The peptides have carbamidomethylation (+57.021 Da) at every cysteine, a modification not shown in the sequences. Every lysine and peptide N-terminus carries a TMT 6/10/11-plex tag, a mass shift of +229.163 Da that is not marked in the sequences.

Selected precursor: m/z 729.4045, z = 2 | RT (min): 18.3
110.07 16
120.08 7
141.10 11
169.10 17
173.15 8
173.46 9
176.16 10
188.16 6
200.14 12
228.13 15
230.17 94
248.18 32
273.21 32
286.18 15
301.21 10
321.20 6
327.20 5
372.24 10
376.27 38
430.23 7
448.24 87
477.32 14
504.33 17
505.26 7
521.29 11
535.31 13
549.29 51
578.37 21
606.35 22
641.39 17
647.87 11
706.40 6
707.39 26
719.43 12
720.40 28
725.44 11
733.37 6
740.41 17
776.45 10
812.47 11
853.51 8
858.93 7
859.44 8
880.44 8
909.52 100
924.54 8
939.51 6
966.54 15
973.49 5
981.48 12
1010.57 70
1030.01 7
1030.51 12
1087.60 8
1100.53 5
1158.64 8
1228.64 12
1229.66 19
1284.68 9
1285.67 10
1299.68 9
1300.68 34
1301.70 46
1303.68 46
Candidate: W(+31.99)TPSFTTK (probable, 90%)
Chemical formula: C62[13C]8H106N12[15N]2O19
Calculated mass: 1456.7968 Da
Error: -1.6 ppm
Matched intensity: 46%
Organism: Chaetomium thermophilum
Neutral mass: 1456.794 Da
Ion assignments:
110.07 16 n/a
120.08 7 immonium F
141.10 11 n/a
169.10 17 n/a
173.15 8 n/a
173.46 9 n/a
176.16 10 n/a
188.16 6 n/a
200.14 12 n/a
228.13 15 n/a
230.17 94 cleaved tag
248.18 32 n/a
273.21 32 n/a
286.18 15 n/a
301.21 10 n/a
321.20 6 n/a
327.20 5 n/a
372.24 10 n/a
376.27 38 y1
430.23 7 n/a
448.24 87 b1
477.32 14 y2
504.33 17 n/a
505.26 7 n/a
521.29 11 a2
535.31 13 n/a
549.29 51 b2
578.37 21 y3
606.35 22 n/a
641.39 17 n/a
647.87 11 n/a
706.40 6 n/a
707.39 26 n/a
719.43 12 n/a
720.40 28 prec-H2O++
725.44 11 y4
733.37 6 b4
740.41 17 n/a
776.45 10 n/a
812.47 11 y5
853.51 8 n/a
858.93 7 n/a
859.44 8 n/a
880.44 8 b5
909.52 100 y6
924.54 8 n/a
939.51 6 n/a
966.54 15 n/a
973.49 5 n/a
981.48 12 b6
1010.57 70 y7
1030.01 7 n/a
1030.51 12 n/a
1087.60 8 n/a
1100.53 5 n/a
1158.64 8 n/a
1228.64 12 n/a
1229.66 19 n/a
1284.68 9 n/a
1285.67 10 n/a
1299.68 9 n/a
1300.68 34 n/a
1301.70 46 n/a
1303.68 46 n/a

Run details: Species of origin: Thermochaetoides thermophila. Experimental condition: strain: CGMCC 3.17990; material: mycelium; medium: CCM medium; time: 3 days growth; temperature: 30, 50 and 55 °C mixed in one TMT set; fraction: 2. Proteins were cut into peptides with trypsin. Mass spectrometer Q Exactive Plus, fragmentation HCD.